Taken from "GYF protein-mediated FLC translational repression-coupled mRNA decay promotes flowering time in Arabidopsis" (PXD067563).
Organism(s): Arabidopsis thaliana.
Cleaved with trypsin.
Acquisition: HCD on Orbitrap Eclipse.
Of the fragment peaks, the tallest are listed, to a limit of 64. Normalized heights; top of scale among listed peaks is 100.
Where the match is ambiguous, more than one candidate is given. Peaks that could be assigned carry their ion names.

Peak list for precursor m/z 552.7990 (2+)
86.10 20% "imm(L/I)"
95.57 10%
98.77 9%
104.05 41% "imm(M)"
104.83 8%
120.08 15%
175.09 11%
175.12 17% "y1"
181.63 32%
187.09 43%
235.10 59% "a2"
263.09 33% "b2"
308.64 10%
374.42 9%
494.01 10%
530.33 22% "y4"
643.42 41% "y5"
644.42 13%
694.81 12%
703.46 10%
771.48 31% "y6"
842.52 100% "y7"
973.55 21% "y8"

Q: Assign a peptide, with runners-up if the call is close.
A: MMAQIEILR - 0.99

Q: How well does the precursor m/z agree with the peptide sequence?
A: The computed m/z is 552.7988; the error is therefore +0.3 ppm.

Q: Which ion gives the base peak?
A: m/z 842.52, ion y7, the last 7 residues (AQIEILR), charge 1+.

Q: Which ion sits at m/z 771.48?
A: Peak m/z 771.48 -> y6: the last 6 residues (QIEILR), charge 1+.